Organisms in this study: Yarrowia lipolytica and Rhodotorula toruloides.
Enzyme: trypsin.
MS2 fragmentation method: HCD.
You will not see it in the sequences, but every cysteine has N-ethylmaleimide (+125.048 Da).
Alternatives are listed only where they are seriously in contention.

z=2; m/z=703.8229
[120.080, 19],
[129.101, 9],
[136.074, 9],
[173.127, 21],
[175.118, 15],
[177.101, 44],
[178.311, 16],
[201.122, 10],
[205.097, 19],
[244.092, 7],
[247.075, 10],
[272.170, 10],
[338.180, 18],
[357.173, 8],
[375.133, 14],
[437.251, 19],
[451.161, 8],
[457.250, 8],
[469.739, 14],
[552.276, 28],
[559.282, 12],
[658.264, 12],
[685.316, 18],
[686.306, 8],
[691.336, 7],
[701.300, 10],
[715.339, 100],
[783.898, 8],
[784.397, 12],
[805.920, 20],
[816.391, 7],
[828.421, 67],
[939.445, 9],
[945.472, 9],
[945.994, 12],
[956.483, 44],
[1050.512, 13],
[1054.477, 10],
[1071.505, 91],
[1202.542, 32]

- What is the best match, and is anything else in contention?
  GFMDQIYDVYR (prob. 0.99)

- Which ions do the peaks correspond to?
    715.339 y5
  1071.505 y8
  828.421 y6
  956.483 y7
  177.101 a2
  1202.542 y9
  552.276 y4
  437.251 y3
  120.080 immonium F
  205.097 b2
  338.180 y2
  175.118 y1
  469.739 y7-H2O++
  375.133 int. MDQ
  247.075 int. MD
  1054.477 y8-NH3
  136.074 immonium Y
  939.445 y7-NH3
  357.173 int. DQI
  451.161 b4
  244.092 int. DQ

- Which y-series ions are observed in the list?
  y1, y2, y3, y4, y5, y6, y7, y8 and y9.

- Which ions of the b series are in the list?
  b2 and b4.

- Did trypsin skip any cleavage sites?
  Missed sites: 0.